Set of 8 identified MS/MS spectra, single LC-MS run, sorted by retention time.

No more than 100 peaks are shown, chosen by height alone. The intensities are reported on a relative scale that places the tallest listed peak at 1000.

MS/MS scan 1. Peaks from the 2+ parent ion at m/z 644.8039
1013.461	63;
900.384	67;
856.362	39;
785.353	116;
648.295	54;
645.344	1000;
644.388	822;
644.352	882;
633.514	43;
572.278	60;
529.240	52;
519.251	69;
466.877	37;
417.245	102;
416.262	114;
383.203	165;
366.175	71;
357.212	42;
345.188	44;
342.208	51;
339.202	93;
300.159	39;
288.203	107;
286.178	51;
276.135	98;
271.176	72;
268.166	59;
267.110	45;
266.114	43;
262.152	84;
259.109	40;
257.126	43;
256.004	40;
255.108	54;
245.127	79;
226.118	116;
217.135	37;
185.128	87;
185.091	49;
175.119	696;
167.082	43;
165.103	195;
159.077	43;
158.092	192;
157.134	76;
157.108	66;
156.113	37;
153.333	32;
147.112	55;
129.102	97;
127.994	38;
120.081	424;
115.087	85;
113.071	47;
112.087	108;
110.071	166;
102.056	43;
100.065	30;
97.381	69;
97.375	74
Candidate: FQLDHEAGESR, very high
Calculated mass: 1287.5844 Da; Backbone bonds with an ion: 7 of 10; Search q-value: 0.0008; Precursor neutral mass: 1287.593 Da
Marked peaks: [(102.056, "imm(E)"), (110.071, "imm(H)"), (112.087, "imm(R-NH3)"), (120.081, "imm(F)"), (157.108, "y1-H2O+"), (158.092, "y1-NH3+"), (175.119, "y1+"), (245.127, "y2-NH3+"), (259.109, "b2-NH3+"), (262.152, "y2+"), (267.110, "internal HE"), (276.135, "b2+"), (366.175, "internal LDH"), (519.251, "y5+"), (648.295, "y6+"), (785.353, "y7+"), (900.384, "y8+"), (1013.461, "y9+")]

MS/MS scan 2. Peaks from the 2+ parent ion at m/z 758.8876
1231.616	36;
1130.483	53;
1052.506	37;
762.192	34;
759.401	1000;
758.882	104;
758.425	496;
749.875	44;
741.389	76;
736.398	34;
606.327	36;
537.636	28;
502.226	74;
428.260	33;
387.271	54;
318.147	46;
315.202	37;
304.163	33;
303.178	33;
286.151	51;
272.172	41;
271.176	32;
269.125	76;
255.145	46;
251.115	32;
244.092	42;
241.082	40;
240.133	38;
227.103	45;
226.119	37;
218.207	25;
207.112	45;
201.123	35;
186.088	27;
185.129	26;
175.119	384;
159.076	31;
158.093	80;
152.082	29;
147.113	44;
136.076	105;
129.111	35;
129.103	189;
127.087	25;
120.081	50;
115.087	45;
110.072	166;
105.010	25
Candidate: ERTDQLEEEVLR, high
Calculated mass: 1515.7529 Da; Backbone bonds with an ion: 4 of 11; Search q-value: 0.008; Precursor neutral mass: 1515.761 Da
Marked peaks: [(158.093, "y1-NH3+"), (175.119, "y1+"), (269.125, "b2-NH3+"), (271.176, "y2-NH3+"), (286.151, "b2+"), (387.271, "y3+"), (502.226, "b4+"), (749.875, "parent-H2O++"), (758.882, "parent++"), (1231.616, "y10+")]

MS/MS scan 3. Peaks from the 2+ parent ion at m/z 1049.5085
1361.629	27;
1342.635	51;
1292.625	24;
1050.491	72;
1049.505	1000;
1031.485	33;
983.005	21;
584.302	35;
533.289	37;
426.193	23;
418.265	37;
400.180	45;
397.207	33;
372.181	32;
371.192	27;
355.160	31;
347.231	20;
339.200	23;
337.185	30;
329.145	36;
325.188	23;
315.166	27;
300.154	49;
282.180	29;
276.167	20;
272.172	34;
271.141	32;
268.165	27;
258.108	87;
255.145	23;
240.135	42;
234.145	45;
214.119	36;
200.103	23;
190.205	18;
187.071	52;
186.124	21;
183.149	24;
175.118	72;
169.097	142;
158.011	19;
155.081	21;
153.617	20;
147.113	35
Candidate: AAAGELAASGSFGM(ox)GTGLDALSK, high
Calculated mass: 2097.0048 Da; Backbone bonds with an ion: 9 of 22; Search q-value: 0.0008; Precursor neutral mass: 2097.002 Da
Marked peaks: [(147.113, "y1+"), (186.124, "a3+"), (200.103, "internal AAG"), (214.119, "b3+"), (234.145, "y2+"), (258.108, "internal AGE"), (271.141, "b4+"), (300.154, "internal GEL"), (329.145, "internal AAGE"), (347.231, "y3+"), (371.192, "internal AGEL"), (400.180, "b5+"), (418.265, "y4+"), (533.289, "y5+"), (584.302, "b7+"), (1049.505, "parent++")]

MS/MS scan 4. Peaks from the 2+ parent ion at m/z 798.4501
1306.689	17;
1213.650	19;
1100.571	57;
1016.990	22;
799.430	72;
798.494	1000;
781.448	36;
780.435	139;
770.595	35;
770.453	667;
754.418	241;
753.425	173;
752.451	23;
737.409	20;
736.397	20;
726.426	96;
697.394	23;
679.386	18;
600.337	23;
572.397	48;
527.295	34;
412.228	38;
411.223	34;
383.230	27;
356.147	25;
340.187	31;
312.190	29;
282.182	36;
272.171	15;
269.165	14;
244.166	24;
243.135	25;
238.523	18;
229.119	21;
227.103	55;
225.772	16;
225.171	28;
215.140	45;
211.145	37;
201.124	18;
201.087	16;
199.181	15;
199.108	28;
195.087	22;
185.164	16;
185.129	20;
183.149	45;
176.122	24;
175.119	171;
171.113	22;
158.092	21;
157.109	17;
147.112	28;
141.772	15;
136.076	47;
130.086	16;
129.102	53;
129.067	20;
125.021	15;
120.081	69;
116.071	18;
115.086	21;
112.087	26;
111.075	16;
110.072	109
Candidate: TPLALAGEAGQLEAVR, high
Calculated mass: 1594.8679 Da; Backbone bonds with an ion: 6 of 15; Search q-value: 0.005; Precursor neutral mass: 1594.886 Da
Marked peaks: [(112.087, "imm(R-NH3)"), (157.109, "y1-H2O+"), (158.092, "y1-NH3+"), (171.113, "a2+"), (175.119, "y1+"), (176.122, "y1+ isotope"), (199.108, "b2+"), (282.182, "internal PLA"), (312.190, "b3+"), (383.230, "b4+"), (697.394, "y6-H2O+"), (753.425, "b8+"), (754.418, "y7-H2O+"), (1100.571, "y11+"), (1213.650, "y12+")]

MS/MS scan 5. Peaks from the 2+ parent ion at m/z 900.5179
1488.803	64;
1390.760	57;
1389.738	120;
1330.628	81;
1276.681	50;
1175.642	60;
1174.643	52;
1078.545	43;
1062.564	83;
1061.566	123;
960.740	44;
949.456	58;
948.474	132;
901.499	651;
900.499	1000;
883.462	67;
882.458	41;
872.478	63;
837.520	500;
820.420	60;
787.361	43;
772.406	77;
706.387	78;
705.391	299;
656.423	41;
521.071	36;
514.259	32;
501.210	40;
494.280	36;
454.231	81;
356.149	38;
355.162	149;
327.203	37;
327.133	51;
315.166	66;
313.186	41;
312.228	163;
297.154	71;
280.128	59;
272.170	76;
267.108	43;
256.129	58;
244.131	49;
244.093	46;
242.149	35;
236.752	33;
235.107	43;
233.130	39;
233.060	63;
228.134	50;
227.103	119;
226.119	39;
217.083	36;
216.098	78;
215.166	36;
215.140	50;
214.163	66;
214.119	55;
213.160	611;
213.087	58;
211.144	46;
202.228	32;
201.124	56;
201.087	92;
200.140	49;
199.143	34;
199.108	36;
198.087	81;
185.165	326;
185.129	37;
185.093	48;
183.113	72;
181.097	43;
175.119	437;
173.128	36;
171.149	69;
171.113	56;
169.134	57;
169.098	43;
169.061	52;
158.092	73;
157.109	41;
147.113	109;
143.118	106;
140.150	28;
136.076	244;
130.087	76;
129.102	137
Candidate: VLVVNTLLQDGATTTVR, very high
Calculated mass: 1799.0153 Da; Backbone bonds with an ion: 9 of 16; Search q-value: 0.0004; Precursor neutral mass: 1799.021 Da
Marked peaks: [(157.109, "y1-H2O+"), (158.092, "y1-NH3+"), (175.119, "y1+"), (185.165, "a2+"), (213.160, "b2+"), (214.163, "b2+ isotope"), (244.093, "internal DGA"), (297.154, "internal VNT-H2O"), (312.228, "b3+"), (313.186, "internal VVN"), (315.166, "internal VNT"), (705.391, "y7+"), (820.420, "y8+"), (948.474, "y9+"), (1061.566, "y10+"), (1062.564, "y10+ isotope"), (1174.643, "y11+"), (1175.642, "y11+ isotope"), (1389.738, "y13+"), (1488.803, "y14+")]

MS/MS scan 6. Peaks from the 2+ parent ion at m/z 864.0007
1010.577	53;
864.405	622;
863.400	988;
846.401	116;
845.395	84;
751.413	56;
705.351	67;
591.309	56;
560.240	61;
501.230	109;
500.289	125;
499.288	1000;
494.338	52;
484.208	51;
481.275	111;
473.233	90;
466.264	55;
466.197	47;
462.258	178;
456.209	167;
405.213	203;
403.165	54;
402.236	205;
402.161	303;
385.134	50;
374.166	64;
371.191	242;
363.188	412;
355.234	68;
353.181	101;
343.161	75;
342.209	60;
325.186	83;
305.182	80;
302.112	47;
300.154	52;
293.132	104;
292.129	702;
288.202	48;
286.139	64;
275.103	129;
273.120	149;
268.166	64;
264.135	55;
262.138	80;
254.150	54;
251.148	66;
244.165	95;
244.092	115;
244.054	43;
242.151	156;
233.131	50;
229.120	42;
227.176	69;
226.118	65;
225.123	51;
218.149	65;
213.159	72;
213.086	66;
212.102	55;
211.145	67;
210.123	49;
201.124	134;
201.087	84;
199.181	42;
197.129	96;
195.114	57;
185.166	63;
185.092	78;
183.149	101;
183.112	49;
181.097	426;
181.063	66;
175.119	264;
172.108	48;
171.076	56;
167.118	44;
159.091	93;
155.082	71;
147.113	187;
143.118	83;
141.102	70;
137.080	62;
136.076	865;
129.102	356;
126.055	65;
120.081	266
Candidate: YQLLQAAVDLLPPSAK, very high
Calculated mass: 1725.9665 Da; Backbone bonds with an ion: 8 of 15; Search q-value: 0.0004; Precursor neutral mass: 1725.987 Da
Marked peaks: [(129.102, "y1-H2O+"), (136.076, "imm(Y)"), (137.080, "imm(Y) isotope"), (147.113, "y1+"), (201.124, "y2-NH3+"), (218.149, "y2+"), (242.151, "internal AAV"), (264.135, "a2+"), (275.103, "b2-NH3+"), (286.139, "internal AVD"), (292.129, "b2+"), (293.132, "b2+ isotope"), (305.182, "y3+"), (353.181, "internal PPSA"), (355.234, "internal QLL"), (402.236, "y4+"), (405.213, "b3+"), (481.275, "y5-H2O+"), (499.288, "y5+"), (500.289, "y5+ isotope"), (1010.577, "y10+")]

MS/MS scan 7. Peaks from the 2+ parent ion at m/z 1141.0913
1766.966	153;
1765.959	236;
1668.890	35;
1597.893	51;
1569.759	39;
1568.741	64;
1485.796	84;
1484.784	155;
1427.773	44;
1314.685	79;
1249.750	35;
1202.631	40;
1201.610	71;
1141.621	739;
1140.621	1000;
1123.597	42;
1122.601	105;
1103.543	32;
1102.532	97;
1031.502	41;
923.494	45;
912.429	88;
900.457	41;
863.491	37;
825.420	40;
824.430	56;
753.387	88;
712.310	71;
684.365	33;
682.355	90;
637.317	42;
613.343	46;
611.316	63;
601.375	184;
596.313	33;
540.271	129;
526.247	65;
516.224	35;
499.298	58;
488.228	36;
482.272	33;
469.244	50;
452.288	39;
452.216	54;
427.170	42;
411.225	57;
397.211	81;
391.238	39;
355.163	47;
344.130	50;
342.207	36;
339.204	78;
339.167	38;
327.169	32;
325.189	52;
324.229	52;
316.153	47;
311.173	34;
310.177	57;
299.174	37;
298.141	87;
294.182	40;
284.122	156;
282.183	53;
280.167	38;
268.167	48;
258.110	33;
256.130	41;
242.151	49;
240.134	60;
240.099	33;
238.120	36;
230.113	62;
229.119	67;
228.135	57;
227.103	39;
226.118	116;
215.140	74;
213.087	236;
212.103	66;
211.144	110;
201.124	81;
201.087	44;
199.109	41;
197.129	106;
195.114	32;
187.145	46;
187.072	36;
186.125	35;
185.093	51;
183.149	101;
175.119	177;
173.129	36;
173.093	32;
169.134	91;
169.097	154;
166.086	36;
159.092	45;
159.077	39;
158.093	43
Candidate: APDMTPALGILVAMTGENPVQR, very high
Calculated mass: 2280.1606 Da; Backbone bonds with an ion: 15 of 21; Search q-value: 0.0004; Precursor neutral mass: 2280.168 Da
Marked peaks: [(158.093, "y1-NH3+"), (169.097, "b2+"), (175.119, "y1+"), (242.151, "internal ALG"), (256.130, "a3+"), (282.183, "internal PAL"), (284.122, "b3+"), (311.173, "internal NPV"), (325.189, "internal PVQ"), (339.204, "internal PALG"), (344.130, "internal PDM"), (452.288, "internal PALGI"), (482.272, "y4-NH3+"), (499.298, "y4+"), (596.313, "y5-NH3+"), (613.343, "y5+"), (900.457, "y8+"), (1031.502, "y9+"), (1102.532, "y10+"), (1103.543, "y10+ isotope"), (1201.610, "y11+"), (1314.685, "y12+"), (1427.773, "y13+"), (1484.784, "y14+"), (1485.796, "y14+ isotope"), (1597.893, "y15+"), (1668.890, "y16+"), (1765.959, "y17+"), (1766.966, "y17+ isotope")]

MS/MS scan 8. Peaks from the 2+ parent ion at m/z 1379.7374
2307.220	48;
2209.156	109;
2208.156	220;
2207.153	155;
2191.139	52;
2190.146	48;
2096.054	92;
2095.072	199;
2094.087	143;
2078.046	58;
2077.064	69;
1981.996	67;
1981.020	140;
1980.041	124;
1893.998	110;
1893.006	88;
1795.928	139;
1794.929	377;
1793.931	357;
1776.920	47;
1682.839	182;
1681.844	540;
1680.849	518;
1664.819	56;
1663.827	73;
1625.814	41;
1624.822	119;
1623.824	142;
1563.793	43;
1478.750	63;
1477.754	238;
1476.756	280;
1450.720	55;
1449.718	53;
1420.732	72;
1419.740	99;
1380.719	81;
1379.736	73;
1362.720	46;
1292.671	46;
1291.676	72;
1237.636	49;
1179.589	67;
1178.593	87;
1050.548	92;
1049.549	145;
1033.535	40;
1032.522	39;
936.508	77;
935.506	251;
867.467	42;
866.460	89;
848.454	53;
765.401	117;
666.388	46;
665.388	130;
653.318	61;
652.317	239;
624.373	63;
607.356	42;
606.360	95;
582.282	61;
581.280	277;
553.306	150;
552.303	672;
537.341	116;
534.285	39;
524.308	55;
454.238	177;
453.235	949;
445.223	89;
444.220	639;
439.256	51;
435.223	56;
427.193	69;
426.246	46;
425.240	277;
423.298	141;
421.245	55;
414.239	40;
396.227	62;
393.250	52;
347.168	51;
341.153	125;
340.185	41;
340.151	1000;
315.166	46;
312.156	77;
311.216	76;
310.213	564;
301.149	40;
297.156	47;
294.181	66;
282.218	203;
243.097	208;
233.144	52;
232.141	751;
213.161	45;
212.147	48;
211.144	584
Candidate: (ac)-AEPLVLNSVIGFGGAIENGLIAHPDGR, very high
Calculated mass: 2757.4450 Da; Backbone bonds with an ion: 23 of 26; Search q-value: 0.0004; Precursor neutral mass: 2757.460 Da
Marked peaks: [(211.144, "internal PL"), (212.147, "internal PL isotope"), (213.161, "internal LV"), (232.141, "y2+"), (233.144, "y2+ isotope"), (243.097, "b2+"), (297.156, "internal LNS-H2O"), (301.149, "internal NSV"), (310.213, "internal PLV"), (311.216, "internal PLV isotope"), (312.156, "a3+"), (315.166, "internal LNS"), (340.151, "b3+"), (340.185, "internal EPL"), (341.153, "b3+ isotope"), (347.168, "y3+"), (423.298, "internal PLVL"), (425.240, "a4+"), (426.246, "a4+ isotope"), (427.193, "y4-NH3+"), (435.223, "b4-H2O+"), (439.256, "internal EPLV"), (444.220, "y4+"), (445.223, "y4+ isotope"), (453.235, "b4+"), (454.238, "b4+ isotope"), (524.308, "a5+"), (537.341, "internal PLVLN"), (552.303, "b5+"), (553.306, "b5+ isotope"), (581.280, "y5+"), (582.282, "y5+ isotope"), (624.373, "internal PLVLNS"), (652.317, "y6+"), (653.318, "y6+ isotope"), (665.388, "b6+"), (666.388, "b6+ isotope"), (765.401, "y7+"), (848.454, "b8-H2O+"), (866.460, "b8+"), (867.467, "b8+ isotope"), (935.506, "y9+"), (936.508, "y9+ isotope"), (1032.522, "y10-NH3+"), (1033.535, "y10-NH3+ isotope"), (1049.549, "y10+"), (1050.548, "y10+ isotope"), (1178.593, "y11+"), (1179.589, "y11+ isotope"), (1291.676, "y12+"), (1292.671, "y12+ isotope"), (1362.720, "y13+"), (1379.736, "parent++"), (1419.740, "y14+"), (1420.732, "y14+ isotope"), (1476.756, "y15+"), (1477.754, "y15+ isotope"), (1478.750, "y15+ 2nd isotope"), (1623.824, "y16+"), (1624.822, "y16+ isotope"), (1625.814, "y16+ 2nd isotope"), (1663.827, "y17-NH3+"), (1664.819, "y17-NH3+ isotope"), (1680.849, "y17+"), (1681.844, "y17+ isotope"), (1682.839, "y17+ 2nd isotope"), (1776.920, "y18-NH3+"), (1793.931, "y18+"), (1794.929, "y18+ isotope"), (1795.928, "y18+ 2nd isotope"), (1893.006, "y19+"), (1893.998, "y19+ isotope"), (1980.041, "y20+"), (2077.064, "y21-NH3+"), (2094.087, "y21+"), (2190.146, "y22-NH3+"), (2191.139, "y22-NH3+ isotope"), (2207.153, "y22+"), (2208.156, "y22+ isotope"), (2209.156, "y22+ 2nd isotope")]

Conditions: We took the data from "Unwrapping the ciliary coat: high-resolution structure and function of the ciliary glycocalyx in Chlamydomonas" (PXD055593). Organism: Chlamydomonas reinhardtii. The study characterises the ciliary glycocalyx of Chlamydomonas reinhardtii, whose main component is the mucin-like glycoprotein FMG1B, using cryo-EM, cryo-ET and proteomics, and compares wild type with fmg1b and fmg1a-fmg1b mutants. The runs deposited here are in-source CID LC-MS/MS analyses of isolated cilia from the wild-type strain, used to identify N-glycosites of FMG1B. Conditions of this sample: strain: M32; genotype: wild type; material: isolated cilia. Proteolysis: trypsin. These are HCD spectra acquired on Q Exactive HF.